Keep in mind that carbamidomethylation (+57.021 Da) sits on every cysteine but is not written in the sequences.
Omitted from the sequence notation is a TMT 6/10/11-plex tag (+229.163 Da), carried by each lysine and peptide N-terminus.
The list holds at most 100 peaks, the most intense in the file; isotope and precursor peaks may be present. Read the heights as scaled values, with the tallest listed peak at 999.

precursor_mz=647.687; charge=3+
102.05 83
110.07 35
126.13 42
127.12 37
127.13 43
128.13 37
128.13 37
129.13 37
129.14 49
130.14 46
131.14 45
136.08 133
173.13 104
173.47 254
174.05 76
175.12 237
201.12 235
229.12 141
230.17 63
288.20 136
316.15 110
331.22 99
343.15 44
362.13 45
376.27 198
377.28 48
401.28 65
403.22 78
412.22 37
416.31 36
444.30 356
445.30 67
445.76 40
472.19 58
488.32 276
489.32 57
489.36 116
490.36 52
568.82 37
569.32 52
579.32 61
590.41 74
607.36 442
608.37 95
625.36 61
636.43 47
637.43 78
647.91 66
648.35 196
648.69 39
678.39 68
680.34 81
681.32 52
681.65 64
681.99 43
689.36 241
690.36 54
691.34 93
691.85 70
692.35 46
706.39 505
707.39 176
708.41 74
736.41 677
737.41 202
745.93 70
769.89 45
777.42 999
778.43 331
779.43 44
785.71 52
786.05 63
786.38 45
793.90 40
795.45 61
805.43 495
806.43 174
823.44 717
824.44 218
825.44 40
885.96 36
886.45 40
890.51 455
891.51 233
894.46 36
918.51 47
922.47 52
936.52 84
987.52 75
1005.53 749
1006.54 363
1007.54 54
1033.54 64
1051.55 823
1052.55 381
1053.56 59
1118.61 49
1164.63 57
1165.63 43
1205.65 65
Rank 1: TIYESLDLAW(diox)SLLR - very likely, 90%
Modifications: dioxidation on W10
Source protein: Vacuolar proton pump subunit B (CTHT_0005300, G0RY39)
Protein positions: 447-460
Residues the ladder does not order: none
Explained peaks:
- y6, 777.42
- b7, 1051.55
- y8, 1005.53
- b5, 823.44
- b4, 736.41
- y5, 706.39
- b5-H2O, 805.43
- y7, 890.51
- b3, 607.36
- b7 M+1, 1052.55
- y8 M+1, 1006.54
- b2, 444.30
- y6 M+1, 778.43
- y4, 488.32
- y5-NH3, 689.36
- y1, 175.12
- int(SL), 201.12
- y7 M+1, 891.51
- b5 M+1, 824.44
- b4 M+1, 737.41
- y5 M+1, 707.39
- b5-H2O M+1, 806.43
- int(LD), 229.12
- y2, 288.20
- Y immonium, 136.08
- int(SLD), 316.15
- int(SL-CO), 173.13
- b1, 331.22
- b3 M+1, 608.37
- b6, 936.52
- E immonium, 102.05
- y8-H2O, 987.52
- a4, 708.41
- b2 M+1, 445.30
- y10, 1205.65
- y3, 401.28
- b7-H2O, 1033.54
- tag ion, 230.17
- a5, 795.45
- b7 M+2, 1053.56
- b8, 1164.63
- y4 M+1, 489.32
- y5-NH3 M+1, 690.36
- y8 M+2, 1007.54
- tag reporter, 129.14
- y9, 1118.61
- b6-H2O, 918.51
- tag reporter, 130.14
- tag reporter, 131.14
- y6 M+2, 779.43
- tag reporter, 127.13
- tag reporter, 126.13
- b5 M+2, 825.44
- y7²⁺, 445.76
- tag reporter, 129.13
- tag reporter, 128.13
- tag reporter, 128.13
- tag reporter, 127.12
- a2, 416.31

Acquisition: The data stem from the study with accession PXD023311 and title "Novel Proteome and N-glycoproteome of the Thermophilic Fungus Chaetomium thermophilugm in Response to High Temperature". The sample was prepared from Thermochaetoides thermophila. Sample details: strain: CGMCC 3.17990; material: mycelium; medium: CCM medium; time: 3 days growth; temperature: 30, 50 and 55 °C mixed in one TMT set; fraction: 6. Protein digestion was performed with trypsin. Data were collected with HCD fragmentation on Q Exactive Plus.